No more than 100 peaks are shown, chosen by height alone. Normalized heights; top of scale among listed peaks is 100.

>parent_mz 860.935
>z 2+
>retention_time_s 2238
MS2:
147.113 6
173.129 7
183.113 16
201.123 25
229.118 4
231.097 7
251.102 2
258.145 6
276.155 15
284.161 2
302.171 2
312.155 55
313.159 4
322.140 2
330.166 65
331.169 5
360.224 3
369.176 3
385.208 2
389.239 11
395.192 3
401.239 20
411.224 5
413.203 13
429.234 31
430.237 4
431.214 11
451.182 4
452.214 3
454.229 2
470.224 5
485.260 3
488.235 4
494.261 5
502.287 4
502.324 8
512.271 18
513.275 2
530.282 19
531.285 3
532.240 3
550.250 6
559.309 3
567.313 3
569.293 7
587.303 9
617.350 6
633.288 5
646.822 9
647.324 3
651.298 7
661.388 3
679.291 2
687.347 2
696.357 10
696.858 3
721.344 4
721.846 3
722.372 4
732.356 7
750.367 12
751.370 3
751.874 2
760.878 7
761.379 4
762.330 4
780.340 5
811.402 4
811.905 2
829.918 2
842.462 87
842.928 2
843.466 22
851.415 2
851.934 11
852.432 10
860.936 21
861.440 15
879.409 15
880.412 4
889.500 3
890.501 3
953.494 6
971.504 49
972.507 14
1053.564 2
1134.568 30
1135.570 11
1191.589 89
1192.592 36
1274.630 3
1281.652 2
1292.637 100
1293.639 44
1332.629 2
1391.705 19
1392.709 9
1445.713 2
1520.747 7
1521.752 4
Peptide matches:
1) VTEVTGYEPQDLIEK - secure, 99%
PTMs: none | Molecular formula: C76H121N17O28 | Share of listed intensity explained: 91% | Bond coverage: 13 of 14 | Precursor neutral mass: 1719.855 Da
Annotated peaks: y1 = 147.113, y2 = 276.155, y3 = 389.239, y4 = 502.324, y5 = 617.350, y7 = 842.462, y8 = 971.504, y9 = 1134.568, y10 = 1191.589, y11 = 1292.637, y11++ = 646.822, y12 = 1391.705, y12++ = 696.357, y13 = 1520.747, y13++ = 760.878, y14++ = 811.402, b2 = 201.123, b3 = 330.166, b4 = 429.234, b5 = 530.282, b6 = 587.303, b7 = 750.367, b8 = 879.409, b12 = 1332.629, b13 = 1445.713, y2-H2O = 258.145, y8-H2O = 953.494, y11-H2O = 1274.630, y12-H2O++ = 687.347, b2-H2O = 183.113, b3-H2O = 312.155, b4-H2O = 411.224, b5-H2O = 512.271, b6-H2O = 569.293, b7-H2O = 732.356, a2 = 173.129, a3 = 302.171, a4 = 401.239, a5 = 502.287, a6 = 559.309, a7 = 722.372, a8 = 851.415, parent-H2O++ = 851.934, parent++ = 860.936, int(EV) = 229.118, int(TE) = 231.097, int(TGY) = 322.140, int(TEVT) = 431.214, int(TGYE) = 451.182, int(PQDL) = 454.229, int(PQDLI) = 567.313, b3-H2O isotope = 313.159, b3 isotope = 331.169, b4 isotope = 430.237, b5-H2O isotope = 513.275, b5 isotope = 531.285, y11++ isotope = 647.324, y12++ isotope = 696.858, b7 isotope = 751.370, y13++ isotope = 761.379, y14++ isotope = 811.905, y7 isotope = 843.466, parent-H2O++ isotope = 852.432, parent++ isotope = 861.440, b8 isotope = 880.412, y8 isotope = 972.507, y9 isotope = 1135.570, y10 isotope = 1192.592, y11 isotope = 1293.639, y12 isotope = 1392.709, y13 isotope = 1521.752

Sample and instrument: Method used for fragmentation: HCD. Source: synthetic peptides.